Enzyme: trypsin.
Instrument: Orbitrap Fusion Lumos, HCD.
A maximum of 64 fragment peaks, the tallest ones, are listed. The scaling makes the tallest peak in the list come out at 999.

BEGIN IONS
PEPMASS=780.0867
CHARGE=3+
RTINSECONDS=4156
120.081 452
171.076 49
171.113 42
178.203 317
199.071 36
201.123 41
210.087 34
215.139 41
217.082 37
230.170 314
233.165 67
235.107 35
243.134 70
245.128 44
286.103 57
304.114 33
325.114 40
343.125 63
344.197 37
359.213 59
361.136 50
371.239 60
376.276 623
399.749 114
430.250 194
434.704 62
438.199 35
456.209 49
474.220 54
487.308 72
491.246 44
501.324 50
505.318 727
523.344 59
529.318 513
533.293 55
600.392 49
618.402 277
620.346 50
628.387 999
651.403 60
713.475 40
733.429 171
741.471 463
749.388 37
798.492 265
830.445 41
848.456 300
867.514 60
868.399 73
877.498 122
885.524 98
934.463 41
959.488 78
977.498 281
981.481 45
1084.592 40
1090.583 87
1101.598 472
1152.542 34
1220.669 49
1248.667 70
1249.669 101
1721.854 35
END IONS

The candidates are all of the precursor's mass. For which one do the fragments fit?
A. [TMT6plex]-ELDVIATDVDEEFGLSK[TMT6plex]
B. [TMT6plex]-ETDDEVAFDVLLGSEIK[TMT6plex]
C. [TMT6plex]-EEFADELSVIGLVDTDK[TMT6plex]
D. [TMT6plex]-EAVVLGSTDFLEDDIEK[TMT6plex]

Option D. b and y ions that find a matching peak: 2 for A, 3 for B, 2 for C and 16 for D.

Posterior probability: 99%
Explained peaks:
| m/z | ion |
|---|---|
| 120.081 | imm F |
| 171.113 | AV internal |
| 199.071 | TD-18 internal |
| 215.139 | LE-28 internal |
| 217.082 | TD internal |
| 230.170 | cleaved tag |
| 243.134 | LE internal |
| 286.103 | STD-18 internal |
| 304.114 | STD internal |
| 359.213 | b1 |
| 361.136 | GSTD internal |
| 376.276 | y1 |
| 430.250 | b2 |
| 487.308 | y2-18 |
| 501.324 | a3 |
| 505.318 | y2 |
| 529.318 | b3 |
| 600.392 | y3-18 |
| 618.402 | y3 |
| 628.387 | b4 |
| 713.475 | a5 |
| 733.429 | y4 |
| 741.471 | b5 |
| 798.492 | b6 |
| 830.445 | y5-18 |
| 848.456 | y5 |
| 867.514 | b7-18 |
| 885.524 | b7 |
| 959.488 | y6-18 |
| 977.498 | y6 |
| 1090.583 | y7 |
| 1101.598 | b9 |
| 1220.669 | a10 |
| 1248.667 | b10 |
| 1249.669 | b10 isotope |